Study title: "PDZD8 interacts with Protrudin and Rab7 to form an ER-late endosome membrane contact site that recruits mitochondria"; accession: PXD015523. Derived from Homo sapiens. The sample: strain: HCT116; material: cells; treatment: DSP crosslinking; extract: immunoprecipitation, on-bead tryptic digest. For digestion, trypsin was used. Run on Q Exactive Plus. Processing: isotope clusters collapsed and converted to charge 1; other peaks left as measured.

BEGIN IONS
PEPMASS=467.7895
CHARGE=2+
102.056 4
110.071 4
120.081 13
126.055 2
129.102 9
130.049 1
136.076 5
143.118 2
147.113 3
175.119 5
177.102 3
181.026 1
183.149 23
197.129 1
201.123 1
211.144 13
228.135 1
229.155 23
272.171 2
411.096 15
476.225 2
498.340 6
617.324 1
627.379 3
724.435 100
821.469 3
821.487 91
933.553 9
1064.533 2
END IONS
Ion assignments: y6 724.435; y7 821.487; a2 183.149; b2 211.144; y4 498.340; y1 175.119; Imm-E 102.056; y5 627.379; y2 272.171
Possible peptides:
* LPPELIPR	near certain, 99%
Chemical formula: C44H75N11O11
Theoretical neutral mass: 933.5648 Da
Precursor mass error: -0.3 ppm
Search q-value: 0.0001
From protein: Integrin beta-4 (ITGB4, P16144)
Protein's organism: Homo sapiens
Order not shown by the fragments: none